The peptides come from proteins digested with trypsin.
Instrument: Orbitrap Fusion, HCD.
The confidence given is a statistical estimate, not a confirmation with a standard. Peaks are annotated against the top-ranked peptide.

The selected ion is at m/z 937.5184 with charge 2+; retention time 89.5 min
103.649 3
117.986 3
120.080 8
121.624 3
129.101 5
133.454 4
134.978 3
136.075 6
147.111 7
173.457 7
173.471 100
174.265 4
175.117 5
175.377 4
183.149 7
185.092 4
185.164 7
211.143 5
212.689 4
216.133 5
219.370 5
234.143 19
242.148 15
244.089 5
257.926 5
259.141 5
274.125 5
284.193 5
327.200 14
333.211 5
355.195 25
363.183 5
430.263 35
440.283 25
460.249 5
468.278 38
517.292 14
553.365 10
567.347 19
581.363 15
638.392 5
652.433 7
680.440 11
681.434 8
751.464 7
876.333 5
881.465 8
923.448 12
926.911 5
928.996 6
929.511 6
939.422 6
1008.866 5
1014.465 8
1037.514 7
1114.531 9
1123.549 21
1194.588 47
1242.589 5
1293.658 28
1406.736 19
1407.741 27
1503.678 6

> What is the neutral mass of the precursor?
1873.022 Da; that is (m/z − 1.00728) times 2.

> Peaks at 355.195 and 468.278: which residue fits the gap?
The gap is 113.083, which matches leucine or isoleucine (L/I), residue mass 113.084.

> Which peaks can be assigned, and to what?
147.111: y1
234.143: y2
333.211: y3
430.263: y4
517.292: y5
923.448: y8
1123.549: y10
1194.588: y11
1293.658: y12
1406.736: y13
211.143: b2
355.195: b4
468.278: b5
581.363: b6
751.464: b8
129.101: y1-H2O
216.133: y2-H2O
183.149: a2
327.200: a4
440.283: a5
553.365: a6
928.996: precursor-NH3(2+)
185.092: int PS
244.089: int EN
284.193: int GLL
567.347: int PSGLLV
136.075: Y immonium
1407.741: y13 isotope

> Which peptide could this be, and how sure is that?
LPSGLLVASLENYSPVSK, probability 0.99

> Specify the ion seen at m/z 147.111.
m/z 147.111 = y1; the last residue (K), charge 1+.

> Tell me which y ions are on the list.
y1, y2, y3, y4, y5, y8, y10, y11, y12 and y13.

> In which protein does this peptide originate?
Cytochrome b-c1 complex subunit mitochondrial-like protein (ROHU_028871, A0A498M3I4), residues 49 to 66.